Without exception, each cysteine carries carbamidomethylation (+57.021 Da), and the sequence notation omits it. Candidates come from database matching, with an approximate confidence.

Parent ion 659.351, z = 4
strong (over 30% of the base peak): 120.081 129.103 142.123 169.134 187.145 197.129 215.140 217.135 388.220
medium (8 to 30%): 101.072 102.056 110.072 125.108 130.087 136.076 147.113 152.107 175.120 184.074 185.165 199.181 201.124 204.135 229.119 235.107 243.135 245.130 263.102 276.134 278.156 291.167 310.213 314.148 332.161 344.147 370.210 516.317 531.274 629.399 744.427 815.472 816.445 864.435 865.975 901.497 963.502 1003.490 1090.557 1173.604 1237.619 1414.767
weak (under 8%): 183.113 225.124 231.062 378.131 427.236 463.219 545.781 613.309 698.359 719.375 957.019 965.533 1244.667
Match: LTIDDFQAVSDRTPFLADLKPSGK (very strong, 99%)
Modified residues: none; Calculated monoisotopic mass: 2633.3701 Da; From protein: dihydroxy-acid dehydratase (NCU04579, Q1K658); Position in protein: 326-349
Fragment ions: 120.081 = immonium F | 388.220 = y4 | 187.145 = a2 | 215.140 = b2 | 129.103 = y1-H2O | 197.129 = b2-H2O | 217.135 = internal-PF-CO | 1090.557 = b10 | 235.107 = internal-DF-CO | 629.399 = y6 | 816.445 = y15^2+ | 344.147 = internal-IDD | 901.497 = y17^2+ | 229.119 = internal-ID | 147.113 = y1 | 201.124 = internal-ID-CO | 370.210 = y4-H2O | 245.130 = internal-PF | 865.975 = y16^2+ | 101.072 = immonium Q | 276.134 = internal-FQ | 130.087 = y1-NH3 | 516.317 = y5 | 815.472 = y8 | 744.427 = y7 | 291.167 = y3 | 204.135 = y2 | 310.213 = b3-H2O | 263.102 = internal-DF | 965.533 = y18^2+ | 378.131 = internal-DDF | 957.019 = y18-NH3^2+ | 231.062 = internal-DD

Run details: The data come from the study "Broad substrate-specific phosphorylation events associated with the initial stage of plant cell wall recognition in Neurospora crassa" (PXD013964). The sample was prepared from Neurospora crassa. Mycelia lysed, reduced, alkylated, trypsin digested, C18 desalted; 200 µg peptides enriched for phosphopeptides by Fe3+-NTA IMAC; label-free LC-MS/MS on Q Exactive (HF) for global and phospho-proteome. Sample details: strain: FGSC 2489; genotype: wild type; medium: Vogel's salts, pre-grown on 2% sucrose; treatment: cellobiose; dose: 0.5%; time: 2 minute. Proteins were cut into peptides with trypsin.